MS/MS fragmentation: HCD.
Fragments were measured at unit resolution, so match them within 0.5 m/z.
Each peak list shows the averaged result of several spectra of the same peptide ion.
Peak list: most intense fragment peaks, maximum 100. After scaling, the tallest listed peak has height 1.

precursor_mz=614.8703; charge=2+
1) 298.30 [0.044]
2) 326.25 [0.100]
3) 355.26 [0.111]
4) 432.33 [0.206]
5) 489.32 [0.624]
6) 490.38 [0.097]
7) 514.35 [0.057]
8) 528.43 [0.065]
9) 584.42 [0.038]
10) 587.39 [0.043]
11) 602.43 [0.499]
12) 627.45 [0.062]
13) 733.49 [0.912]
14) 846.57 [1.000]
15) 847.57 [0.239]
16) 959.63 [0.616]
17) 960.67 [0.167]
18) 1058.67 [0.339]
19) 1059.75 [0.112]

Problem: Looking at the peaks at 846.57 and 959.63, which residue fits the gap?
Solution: Observed 113.06, residue mass 113.08, matched to leucine or isoleucine (L/I).

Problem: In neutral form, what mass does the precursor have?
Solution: 1227.726 Da; that is (m/z − 1.00728) times 2.

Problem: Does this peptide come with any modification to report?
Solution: Modifications to report: none.

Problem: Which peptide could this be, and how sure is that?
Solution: AVVLLMLGGVEK
Confidence: 99%

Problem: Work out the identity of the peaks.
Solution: y8 at 846.57, y7 at 733.49, y5 at 489.32, y9 at 959.63, y6 at 602.43, y10 at 1058.67, y8 isotope at 847.57, y4 at 432.33, y9 isotope at 960.67, y10 isotope at 1059.75, a4 at 355.26, y5 isotope at 490.38, b6 at 627.45, y6-H2O at 584.42

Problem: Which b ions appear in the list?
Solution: b6.

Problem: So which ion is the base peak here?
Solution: The peak at m/z 846.57 is y8: the last 8 residues (LMLGGVEK), charge 1+.

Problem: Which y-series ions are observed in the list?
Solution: y4, y5, y6, y7, y8, y9 and y10.